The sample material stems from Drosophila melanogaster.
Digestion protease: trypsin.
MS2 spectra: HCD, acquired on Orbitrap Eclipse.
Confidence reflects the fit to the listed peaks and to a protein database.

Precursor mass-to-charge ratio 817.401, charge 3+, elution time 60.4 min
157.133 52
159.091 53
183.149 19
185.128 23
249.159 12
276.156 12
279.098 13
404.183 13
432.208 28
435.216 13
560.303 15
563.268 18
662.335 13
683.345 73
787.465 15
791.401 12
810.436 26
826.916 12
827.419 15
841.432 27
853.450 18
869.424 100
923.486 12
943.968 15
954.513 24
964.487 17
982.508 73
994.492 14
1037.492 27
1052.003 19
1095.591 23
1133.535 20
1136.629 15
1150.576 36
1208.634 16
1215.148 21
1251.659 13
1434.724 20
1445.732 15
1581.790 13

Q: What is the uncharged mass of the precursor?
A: Neutral mass: 2449.181 Da; formula: (m/z − 1.00728) × 3.

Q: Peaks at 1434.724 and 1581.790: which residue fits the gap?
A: It works out to 147.066, which fits phenylalanine (F) (residue mass 147.068).

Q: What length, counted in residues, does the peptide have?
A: Its length is 22 residues.

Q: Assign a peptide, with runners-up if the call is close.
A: AIYDTFSAFGNILSC(+57.02)KVATDEK - 99%

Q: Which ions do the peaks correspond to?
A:
  276.156 y2
  563.268 y5
  662.335 y6
  1037.492 y9
  1150.576 y10
  1434.724 y13
  1581.790 y14
  791.401 y14^2
  826.916 y15^2
  943.968 y17^2
  994.492 y18^2
  1052.003 y19^2
  1133.535 y20^2
  185.128 b2
  157.133 a2
  827.419 y15^2 iso1

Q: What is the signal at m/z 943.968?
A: m/z 943.968, ion y17^2, the last 17 residues (FSAFGNILSCKVATDEK), charge 2+.